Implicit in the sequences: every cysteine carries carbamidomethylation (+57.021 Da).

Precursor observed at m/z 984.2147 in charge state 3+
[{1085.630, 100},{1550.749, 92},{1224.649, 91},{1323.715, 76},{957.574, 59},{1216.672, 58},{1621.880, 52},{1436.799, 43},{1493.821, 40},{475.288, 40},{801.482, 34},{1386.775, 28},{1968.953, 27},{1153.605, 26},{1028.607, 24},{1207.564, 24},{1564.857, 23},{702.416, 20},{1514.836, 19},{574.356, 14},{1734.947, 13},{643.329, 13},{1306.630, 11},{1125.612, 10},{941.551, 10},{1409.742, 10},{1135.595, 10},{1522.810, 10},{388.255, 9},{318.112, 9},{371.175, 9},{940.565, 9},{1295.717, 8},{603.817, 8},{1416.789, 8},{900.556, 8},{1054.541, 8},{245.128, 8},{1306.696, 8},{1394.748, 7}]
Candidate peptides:
1. FGNPARPINSVAVLGAGLMGAGVVQVSLQK	99%
Formula: C131H220N38O37S
Monoisotopic mass: 2949.6222 Da
Explained intensity: 77%
Observed mass: 2949.622 Da
Annotated peaks: 388.255 y3, 475.288 y4, 574.356 y5, 603.817 b12-H2O++, 643.329 b6, 702.416 y6, 801.482 y7, 900.556 y8, 957.574 y9, 1028.607 y10, 1054.541 b10, 1085.630 y11, 1125.612 a11, 1135.595 b11-H2O, 1153.605 b11, 1216.672 y12, 1224.649 b12, 1295.717 a13, 1306.696 b13-NH3, 1323.715 b13, 1386.775 y14, 1436.799 b14, 1493.821 b15, 1514.836 y16, 1564.857 b16, 1621.880 b17

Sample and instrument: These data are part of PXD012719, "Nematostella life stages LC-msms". The specimen is from Nematostella vectensis. The proteins had been digested by trypsin. Instrument = Q Exactive. The peak lists were processed by MaxQuant, which moves fragments of known charge to their 1+ m/z.